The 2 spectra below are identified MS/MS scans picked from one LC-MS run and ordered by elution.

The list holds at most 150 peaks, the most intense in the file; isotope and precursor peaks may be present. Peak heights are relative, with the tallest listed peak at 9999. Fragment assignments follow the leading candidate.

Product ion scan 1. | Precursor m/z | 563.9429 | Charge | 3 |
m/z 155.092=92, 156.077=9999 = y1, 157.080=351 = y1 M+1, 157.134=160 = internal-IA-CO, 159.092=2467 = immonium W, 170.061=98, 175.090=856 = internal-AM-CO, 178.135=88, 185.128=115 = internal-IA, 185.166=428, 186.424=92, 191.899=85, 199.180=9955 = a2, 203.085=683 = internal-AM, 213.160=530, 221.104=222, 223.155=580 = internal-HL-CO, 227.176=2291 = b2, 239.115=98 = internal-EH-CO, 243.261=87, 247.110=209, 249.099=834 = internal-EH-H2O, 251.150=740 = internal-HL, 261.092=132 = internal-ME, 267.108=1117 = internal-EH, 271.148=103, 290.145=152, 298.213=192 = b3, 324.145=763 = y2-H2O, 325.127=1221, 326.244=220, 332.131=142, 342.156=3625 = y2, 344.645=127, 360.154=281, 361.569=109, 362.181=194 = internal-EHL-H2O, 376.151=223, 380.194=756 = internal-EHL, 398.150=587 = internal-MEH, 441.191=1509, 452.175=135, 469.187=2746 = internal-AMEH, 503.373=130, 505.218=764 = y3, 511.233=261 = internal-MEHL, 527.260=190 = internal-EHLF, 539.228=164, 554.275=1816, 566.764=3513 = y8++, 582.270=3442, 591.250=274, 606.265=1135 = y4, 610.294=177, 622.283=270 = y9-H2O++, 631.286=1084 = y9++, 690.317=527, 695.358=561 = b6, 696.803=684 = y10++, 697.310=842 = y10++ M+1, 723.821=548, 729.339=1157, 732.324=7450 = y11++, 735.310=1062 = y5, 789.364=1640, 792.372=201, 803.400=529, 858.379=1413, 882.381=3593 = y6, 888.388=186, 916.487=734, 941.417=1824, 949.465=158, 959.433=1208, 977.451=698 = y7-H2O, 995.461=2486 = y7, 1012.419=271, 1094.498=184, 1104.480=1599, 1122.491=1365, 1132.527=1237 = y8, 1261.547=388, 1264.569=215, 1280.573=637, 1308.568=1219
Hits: {"LIAMEHLFETYWH": 0.99}
Cleavages seen: 11 of 12
Precursor neutral mass: 1688.807 Da

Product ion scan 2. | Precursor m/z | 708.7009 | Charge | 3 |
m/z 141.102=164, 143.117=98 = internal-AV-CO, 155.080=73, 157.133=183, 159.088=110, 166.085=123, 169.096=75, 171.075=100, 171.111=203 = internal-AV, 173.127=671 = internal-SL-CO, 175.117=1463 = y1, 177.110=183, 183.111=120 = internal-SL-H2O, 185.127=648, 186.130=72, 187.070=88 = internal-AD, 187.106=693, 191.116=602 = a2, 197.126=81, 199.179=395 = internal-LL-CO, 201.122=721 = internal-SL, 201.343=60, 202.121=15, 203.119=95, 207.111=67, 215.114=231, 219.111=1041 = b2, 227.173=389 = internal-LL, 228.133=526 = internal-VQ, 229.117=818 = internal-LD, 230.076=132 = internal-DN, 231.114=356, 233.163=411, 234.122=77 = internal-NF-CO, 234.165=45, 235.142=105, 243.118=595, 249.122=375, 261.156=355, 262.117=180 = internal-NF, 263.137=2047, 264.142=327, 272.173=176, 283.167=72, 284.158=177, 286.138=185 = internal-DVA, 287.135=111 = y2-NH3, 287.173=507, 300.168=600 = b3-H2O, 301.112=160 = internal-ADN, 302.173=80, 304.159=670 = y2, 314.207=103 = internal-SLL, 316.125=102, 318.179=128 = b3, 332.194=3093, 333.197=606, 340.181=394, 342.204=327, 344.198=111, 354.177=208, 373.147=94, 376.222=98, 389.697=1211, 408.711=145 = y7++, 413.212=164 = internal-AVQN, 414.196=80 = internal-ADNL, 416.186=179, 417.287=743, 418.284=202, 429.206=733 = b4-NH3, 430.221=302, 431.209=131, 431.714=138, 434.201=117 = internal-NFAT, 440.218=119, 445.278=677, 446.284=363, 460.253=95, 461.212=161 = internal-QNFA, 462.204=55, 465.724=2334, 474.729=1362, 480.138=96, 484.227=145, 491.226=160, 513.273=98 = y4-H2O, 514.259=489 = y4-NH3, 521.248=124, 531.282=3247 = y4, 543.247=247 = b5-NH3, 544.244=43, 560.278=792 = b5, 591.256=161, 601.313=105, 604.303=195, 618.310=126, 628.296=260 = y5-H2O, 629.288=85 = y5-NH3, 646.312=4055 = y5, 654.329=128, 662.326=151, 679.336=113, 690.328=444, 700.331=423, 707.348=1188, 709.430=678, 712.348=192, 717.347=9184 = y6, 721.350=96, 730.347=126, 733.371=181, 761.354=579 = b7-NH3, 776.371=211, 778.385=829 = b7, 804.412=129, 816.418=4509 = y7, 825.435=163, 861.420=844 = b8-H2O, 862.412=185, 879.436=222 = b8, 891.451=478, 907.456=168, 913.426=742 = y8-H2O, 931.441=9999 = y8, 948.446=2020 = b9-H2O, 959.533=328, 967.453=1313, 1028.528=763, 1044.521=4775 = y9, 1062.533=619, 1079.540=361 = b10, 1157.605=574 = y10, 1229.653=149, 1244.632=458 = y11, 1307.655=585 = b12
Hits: {"FAVQNFATSLLDVADNLER with an M+1 precursor": 0.99}
Cleavages seen: 14 of 18
Precursor neutral mass: 2123.081 Da (M+1 peak)

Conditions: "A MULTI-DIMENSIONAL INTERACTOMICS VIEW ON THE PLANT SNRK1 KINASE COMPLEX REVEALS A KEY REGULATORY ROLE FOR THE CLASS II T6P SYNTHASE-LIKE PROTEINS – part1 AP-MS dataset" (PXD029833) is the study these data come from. The material is from Arabidopsis thaliana. Digestion: trypsin.